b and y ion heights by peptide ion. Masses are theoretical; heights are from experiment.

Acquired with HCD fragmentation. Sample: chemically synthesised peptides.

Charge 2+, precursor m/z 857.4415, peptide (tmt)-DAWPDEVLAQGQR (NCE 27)
175.12 166 y1+
345.20 500 b1+
416.23 666 b2+
602.31 999 b3+
771.45 83 y7+
814.39 333 b5+
900.49 416 y8+
943.44 83 b6+
1112.57 500 y10+
1298.65 83 y11+
1369.69 83 y12+

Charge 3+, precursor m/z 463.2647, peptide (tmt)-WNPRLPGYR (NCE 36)
175.12 460 y1+
246.63 170 y4++
338.18 30 y2+
392.23 430 b4++
395.20 120 y3+
416.25 160 b1+
429.75 190 y7++
448.77 90 b5++
486.77 100 y8++
492.26 999 y4+
497.30 20 b6++
525.81 430 b7++
530.29 709 b2+
605.34 370 y5+
607.34 220 b8++
627.35 40 b3+
783.45 10 b4+
858.49 10 y7+
1050.60 20 b7+

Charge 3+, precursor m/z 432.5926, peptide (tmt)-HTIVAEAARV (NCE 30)
184.12 30 b1++
234.64 190 b2++
274.19 20 y2+
291.18 220 b3++
308.67 20 y6++
340.72 150 b4++
345.22 80 y3+
367.23 260 b1+
376.24 30 b5++
416.26 390 y4+
468.28 629 b2+
545.30 420 y5+
581.36 400 b3+
616.34 999 y6+
680.43 80 b4+
715.41 529 y7+
751.47 20 b5+
828.49 10 y8+

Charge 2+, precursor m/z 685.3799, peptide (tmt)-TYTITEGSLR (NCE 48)
175.12 999 y1+
288.20 90 y2+
331.22 470 b1+
375.24 30 y3+
432.26 310 y4+
494.28 240 b2+
561.30 40 y5+
595.33 350 b3+
662.35 40 y6+
708.41 90 b4+
775.43 30 y7+
809.46 40 b5+
876.48 20 y8+
938.50 10 b6+
995.52 30 b7+
1039.54 20 y9+

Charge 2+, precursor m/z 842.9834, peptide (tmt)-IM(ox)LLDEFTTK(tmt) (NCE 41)
343.25 999 b1+
376.28 749 y1+
477.32 569 y2+
490.29 300 b2+
578.37 480 y3+
603.37 110 b3+
716.46 40 b4+
725.44 350 y4+
831.48 80 b5+
854.48 430 y5+
960.53 50 b6+
969.51 260 y6+
1082.59 160 y7+
1107.60 20 b7+
1195.68 80 y8+
1208.64 60 b8+

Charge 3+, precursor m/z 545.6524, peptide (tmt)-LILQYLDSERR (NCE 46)
166.11 220 y2++
175.12 729 y1+
274.15 280 y4++
331.22 60 y2+
331.66 20 y5++
343.25 789 b1+
456.34 999 b2+
469.74 20 y7++
547.29 80 y4+
569.42 519 b3+
590.31 30 y9++
646.85 20 y10++
662.32 20 y5+
697.48 220 b4+
775.41 20 y6+
860.54 20 b5+
938.47 20 y7+

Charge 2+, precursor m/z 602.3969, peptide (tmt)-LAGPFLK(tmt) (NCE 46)
343.25 999 b1+
376.28 739 y1+
414.29 539 b2+
471.31 450 b3+
489.36 340 y2+
568.37 40 b4+
636.43 80 y3+
715.43 150 b5+
733.48 230 y4+
790.50 220 y5+
828.52 60 b6+
861.54 210 y6+

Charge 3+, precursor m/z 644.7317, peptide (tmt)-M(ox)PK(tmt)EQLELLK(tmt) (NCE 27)
376.28 260 y1+
377.21 310 b1+
416.26 20 b3++
480.78 210 b4++
489.36 210 y2+
544.81 170 b5++
601.35 240 b6++
602.44 220 y3+
665.88 280 b7++
722.42 220 b8++
729.97 40 y8++
731.49 240 y4+
778.49 999 y9++
844.57 150 y5+
972.63 90 y6+
1101.67 40 y7+

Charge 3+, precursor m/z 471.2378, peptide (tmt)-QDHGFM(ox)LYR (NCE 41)
120.08 220 Imm-F
175.12 300 y1+
305.66 470 b3++
334.17 370 b4++
338.18 120 y2+
358.23 220 b1+
407.71 60 b5++
451.27 150 y3+
473.26 999 b2+
481.22 30 b6++
598.30 30 y4+
610.31 60 b3+
667.34 70 b4+
802.39 20 y6+

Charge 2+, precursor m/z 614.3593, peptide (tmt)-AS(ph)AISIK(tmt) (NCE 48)
301.21 539 b1+
376.28 999 y1+
468.21 20 b2+
489.36 150 y2+
576.39 280 y3+
689.48 40 y4+
760.51 40 y5+

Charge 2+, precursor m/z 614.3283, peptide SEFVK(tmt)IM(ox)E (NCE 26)
217.08 639 b2+
295.10 839 y2+
364.15 440 b3+
408.18 310 y3+
410.74 440 b5++
463.22 230 b4+
506.29 529 y6++
540.80 380 b7++
765.44 969 y4+
820.48 829 b5+
864.51 519 y5+
933.56 999 b6+
1011.57 410 y6+

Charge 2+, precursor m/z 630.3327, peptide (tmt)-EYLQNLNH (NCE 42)
156.08 999 y1+
270.12 210 y2+
359.21 529 b1+
522.28 909 b2+
635.36 739 b3+
763.42 609 b4+
877.46 509 b5+

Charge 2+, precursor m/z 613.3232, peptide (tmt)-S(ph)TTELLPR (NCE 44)
175.12 799 y1+
272.17 999 y2+
385.26 200 y3+
397.17 110 b1+
498.34 629 y4+
627.38 130 y5+
728.31 160 b4+
728.43 140 y6+
829.48 120 y7+
841.39 70 b5+

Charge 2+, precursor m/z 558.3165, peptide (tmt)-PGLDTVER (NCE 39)
175.12 999 y1+
304.16 50 y2+
384.24 90 b2+
403.23 40 y3+
497.33 110 b3+
504.28 679 y4+
612.36 509 b4+
619.30 50 y5+
713.40 250 b5+
732.39 20 y6+
789.41 60 y7+
812.47 130 b6+
941.51 170 b7+